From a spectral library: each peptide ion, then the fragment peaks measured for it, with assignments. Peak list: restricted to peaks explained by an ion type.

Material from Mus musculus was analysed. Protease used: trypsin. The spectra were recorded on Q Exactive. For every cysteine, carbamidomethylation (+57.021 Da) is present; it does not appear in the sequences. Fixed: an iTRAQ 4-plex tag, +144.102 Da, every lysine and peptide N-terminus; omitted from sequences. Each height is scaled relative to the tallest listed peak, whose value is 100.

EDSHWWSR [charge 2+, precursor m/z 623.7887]
110.071	78	imm(H)
145.108	76	cleaved tag
158.092	22	y1-NH3
159.092	79	imm(W)
175.119	91	y1
225.098	18	int. SH
245.125	18	y2-NH3
246.156	41	a1
262.151	53	y2
274.152	56	b1
340.125	17	int. DSH
389.179	65	b2
411.176	18	int. SHW
448.232	48	y3
458.200	20	b3-H2O
476.210	38	b3
585.274	53	a4
595.257	32	b4-H2O
613.270	65	b4
634.309	59	y4
771.364	37	y5
858.401	100	y6
973.425	59	y7
Probability correct: 99%